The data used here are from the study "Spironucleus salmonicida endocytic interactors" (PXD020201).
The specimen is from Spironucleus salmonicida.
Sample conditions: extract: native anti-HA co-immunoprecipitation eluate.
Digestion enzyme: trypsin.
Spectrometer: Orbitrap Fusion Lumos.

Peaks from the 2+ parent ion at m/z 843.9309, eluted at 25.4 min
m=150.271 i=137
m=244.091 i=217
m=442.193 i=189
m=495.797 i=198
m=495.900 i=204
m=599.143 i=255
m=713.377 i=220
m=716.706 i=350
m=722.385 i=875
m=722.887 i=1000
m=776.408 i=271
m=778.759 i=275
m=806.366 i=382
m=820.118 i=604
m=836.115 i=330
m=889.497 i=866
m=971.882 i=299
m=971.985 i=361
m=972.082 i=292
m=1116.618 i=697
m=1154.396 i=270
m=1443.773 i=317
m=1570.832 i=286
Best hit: DQPTENIIQDTSVVK
Estimated confidence: high
Other candidates: -
PTMs: none
Chemical formula: C71H119N19O28
Calculated mass: 1685.8472 Da
Order not fixed by the main ion series: D1-Q2, P3-T4, N6-I7, Q9-K15
Identified fragments:
m=150.271 i=137 unassigned
m=244.091 i=217 b2
m=442.193 i=189 b4
m=495.797 i=198 unassigned
m=495.900 i=204 unassigned
m=599.143 i=255 unassigned
m=713.377 i=220 y13-H2O²⁺
m=716.706 i=350 unassigned
m=722.385 i=875 y13²⁺
m=722.887 i=1000 y13²⁺ 13C
m=776.408 i=271 y7
m=778.759 i=275 unassigned
m=806.366 i=382 unassigned
m=820.118 i=604 unassigned
m=836.115 i=330 unassigned
m=889.497 i=866 y8
m=971.882 i=299 unassigned
m=971.985 i=361 unassigned
m=972.082 i=292 unassigned
m=1116.618 i=697 y10
m=1154.396 i=270 unassigned
m=1443.773 i=317 y13
m=1570.832 i=286 unassigned